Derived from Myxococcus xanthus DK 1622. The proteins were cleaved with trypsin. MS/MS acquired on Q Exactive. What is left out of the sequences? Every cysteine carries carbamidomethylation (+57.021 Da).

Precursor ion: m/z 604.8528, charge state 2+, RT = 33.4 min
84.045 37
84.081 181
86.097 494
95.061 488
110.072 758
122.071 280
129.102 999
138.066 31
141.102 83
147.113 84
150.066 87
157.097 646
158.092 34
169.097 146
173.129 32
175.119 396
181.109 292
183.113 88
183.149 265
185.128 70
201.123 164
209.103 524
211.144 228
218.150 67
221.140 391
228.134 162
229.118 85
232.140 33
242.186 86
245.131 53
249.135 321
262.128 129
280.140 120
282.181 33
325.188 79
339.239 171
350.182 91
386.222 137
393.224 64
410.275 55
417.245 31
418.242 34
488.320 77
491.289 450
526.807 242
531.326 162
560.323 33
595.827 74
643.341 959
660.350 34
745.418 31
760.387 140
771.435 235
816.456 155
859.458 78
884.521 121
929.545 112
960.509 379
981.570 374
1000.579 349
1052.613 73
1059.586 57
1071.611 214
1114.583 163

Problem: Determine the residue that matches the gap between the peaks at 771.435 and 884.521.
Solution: The match is leucine or isoleucine (L/I): gap 113.086, residue mass 113.084.

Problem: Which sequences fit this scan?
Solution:
1) GVAPLKPELER 0.99

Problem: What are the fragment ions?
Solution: imm(E-H2O) at 84.045, imm(K-NH3) at 84.081, imm(L/I) at 86.097, a2 at 129.102, internal AP-CO at 141.102, b2 at 157.097, y1-NH3 at 158.092, internal AP at 169.097, y1 at 175.119, internal PL-CO at 183.149, internal PL at 211.144, b3 at 228.134, internal LK at 242.186, internal APL at 282.181, b4 at 325.188, internal PLK at 339.239, y6^2+ at 386.222, internal APLK at 410.275, y3 at 417.245, y8^2+ at 491.289, y9^2+ at 526.807, y5 at 643.341, y6 at 771.435, y7 at 884.521, y8 at 981.570, y9 at 1052.613

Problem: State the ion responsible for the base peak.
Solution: The annotation at m/z 129.102 is a2, which stands for the first 2 residues (GV), charge 1+, minus CO.

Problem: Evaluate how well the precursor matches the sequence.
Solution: -1.2 ppm, based on a calculated m/z of 604.8535.

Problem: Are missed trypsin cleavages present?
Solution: Missed sites: 0.

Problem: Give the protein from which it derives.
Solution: Peptidase, M13 (Neprilysin) family (MXAN_3440, Q1D6T6), residues 149 to 159.